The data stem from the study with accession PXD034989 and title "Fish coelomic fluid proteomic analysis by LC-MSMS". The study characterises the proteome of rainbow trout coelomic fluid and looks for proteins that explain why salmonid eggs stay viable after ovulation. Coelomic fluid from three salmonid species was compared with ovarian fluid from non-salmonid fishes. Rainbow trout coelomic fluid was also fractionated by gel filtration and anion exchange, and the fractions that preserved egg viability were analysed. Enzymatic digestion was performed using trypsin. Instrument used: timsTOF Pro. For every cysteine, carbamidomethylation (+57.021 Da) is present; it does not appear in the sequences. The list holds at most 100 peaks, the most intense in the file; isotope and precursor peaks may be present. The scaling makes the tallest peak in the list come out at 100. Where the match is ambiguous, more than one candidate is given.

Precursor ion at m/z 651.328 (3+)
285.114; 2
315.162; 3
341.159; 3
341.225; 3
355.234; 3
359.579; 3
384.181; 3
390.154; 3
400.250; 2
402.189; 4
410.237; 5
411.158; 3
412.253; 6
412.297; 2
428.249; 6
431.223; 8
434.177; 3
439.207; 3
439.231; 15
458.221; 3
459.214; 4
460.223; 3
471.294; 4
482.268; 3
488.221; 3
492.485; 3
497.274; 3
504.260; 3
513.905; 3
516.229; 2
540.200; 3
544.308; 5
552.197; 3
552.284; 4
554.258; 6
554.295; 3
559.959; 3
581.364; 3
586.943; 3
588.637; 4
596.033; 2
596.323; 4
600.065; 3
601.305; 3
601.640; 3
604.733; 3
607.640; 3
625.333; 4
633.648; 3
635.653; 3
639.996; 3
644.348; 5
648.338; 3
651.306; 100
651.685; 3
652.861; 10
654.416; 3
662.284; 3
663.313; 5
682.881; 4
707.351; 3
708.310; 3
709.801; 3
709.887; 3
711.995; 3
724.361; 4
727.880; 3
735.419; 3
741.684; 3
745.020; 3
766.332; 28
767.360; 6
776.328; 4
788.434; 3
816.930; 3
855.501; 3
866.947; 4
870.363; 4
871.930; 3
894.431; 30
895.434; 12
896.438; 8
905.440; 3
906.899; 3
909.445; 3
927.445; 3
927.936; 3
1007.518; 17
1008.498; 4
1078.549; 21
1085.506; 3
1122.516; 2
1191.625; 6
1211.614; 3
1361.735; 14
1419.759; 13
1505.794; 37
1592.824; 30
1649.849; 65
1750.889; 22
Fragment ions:
b(4)-H2O: 285.114
int(GLLA): 355.234
int(AIKD): 428.249
y(7)-NH3++: 439.207
y(3): 439.231
y(8)++: 504.260
y(4): 554.258
y(10)++: 596.323
y(11)-NH3++: 644.348
y(13)++: 709.887
y(6): 766.332
y(17)-H2O++: 866.947
y(7): 894.431
y(7) isotope: 895.434
y(7) 2nd isotope: 896.438
b(12)-H2O: 927.445
y(8): 1007.518
y(9): 1078.549
y(10): 1191.625
y(12): 1361.735
y(14): 1505.794
y(15): 1592.824
y(16): 1649.849
y(17): 1750.889
Call: GGSTGSSGGLLAIKDPDTYR
Estimated confidence: firm
PTMs: none
Molecular formula: C82H134N24O31
Calculated mass: 1950.9647 Da
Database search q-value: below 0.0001
Precursor neutral mass: 1950.962 Da
Order not shown by the fragments: G1-S3, G9-L10, D15-P16, T18-R20